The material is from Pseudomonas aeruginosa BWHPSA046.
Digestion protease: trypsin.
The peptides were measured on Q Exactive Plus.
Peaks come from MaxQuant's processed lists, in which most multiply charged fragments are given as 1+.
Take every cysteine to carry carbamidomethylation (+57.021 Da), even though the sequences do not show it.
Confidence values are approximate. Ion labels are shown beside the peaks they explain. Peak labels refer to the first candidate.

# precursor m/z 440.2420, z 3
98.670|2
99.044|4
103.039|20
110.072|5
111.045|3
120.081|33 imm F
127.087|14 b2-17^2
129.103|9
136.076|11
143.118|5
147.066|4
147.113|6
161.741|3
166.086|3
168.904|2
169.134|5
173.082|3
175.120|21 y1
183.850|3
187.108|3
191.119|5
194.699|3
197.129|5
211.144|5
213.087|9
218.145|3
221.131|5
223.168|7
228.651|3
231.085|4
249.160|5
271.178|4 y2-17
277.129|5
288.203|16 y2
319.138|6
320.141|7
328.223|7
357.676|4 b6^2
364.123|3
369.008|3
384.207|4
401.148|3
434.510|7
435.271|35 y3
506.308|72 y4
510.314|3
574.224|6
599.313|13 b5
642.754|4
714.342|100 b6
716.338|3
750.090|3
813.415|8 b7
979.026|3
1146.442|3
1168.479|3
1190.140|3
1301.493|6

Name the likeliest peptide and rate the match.
LRDVDDVAFLR - confident

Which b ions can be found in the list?
b5, b6 and b7.

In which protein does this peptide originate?
Polyhydroxybutyrate depolymerase (ALP65_00197, A0A3M5DPH9), residues 136 to 146; number of other genes with the same peptide: 10.

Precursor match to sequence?
Using the theoretical m/z of 440.2420, one obtains an error of +0.1 ppm.

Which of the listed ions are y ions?
y1, y2, y3 and y4.